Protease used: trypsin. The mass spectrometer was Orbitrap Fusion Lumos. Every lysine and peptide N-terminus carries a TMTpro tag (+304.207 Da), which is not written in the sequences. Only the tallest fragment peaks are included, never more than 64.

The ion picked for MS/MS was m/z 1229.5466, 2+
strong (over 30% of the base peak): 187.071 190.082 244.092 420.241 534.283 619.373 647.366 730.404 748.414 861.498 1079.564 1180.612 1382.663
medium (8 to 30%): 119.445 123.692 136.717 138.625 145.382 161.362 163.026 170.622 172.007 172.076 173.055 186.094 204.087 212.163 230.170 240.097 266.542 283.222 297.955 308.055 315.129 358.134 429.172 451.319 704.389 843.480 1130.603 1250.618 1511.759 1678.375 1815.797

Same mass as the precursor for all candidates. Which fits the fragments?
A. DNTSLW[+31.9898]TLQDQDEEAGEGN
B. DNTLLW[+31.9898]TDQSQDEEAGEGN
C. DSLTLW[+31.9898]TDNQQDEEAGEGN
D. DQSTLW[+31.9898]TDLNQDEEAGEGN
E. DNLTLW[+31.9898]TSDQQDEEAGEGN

E
Tally of matched b and y ions: 3 for A, 7 for B, 3 for C, 2 for D and 9 for E.

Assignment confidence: probable, 90%
Fragment annotation: 173.055 is y2-NH3, 187.071 is internal-GE, 190.082 is y2, 244.092 is internal-DQ, 315.129 is internal-AGEG, 358.134 is y4-H2O, 420.241 is b1, 429.172 is y5-H2O, 534.283 is b2, 619.373 is a3, 647.366 is b3, 730.404 is b4-H2O, 748.414 is b4, 843.480 is b5-H2O, 861.498 is b5, 1079.564 is b6, 1180.612 is b7, 1250.618 is b8-NH3, 1382.663 is b9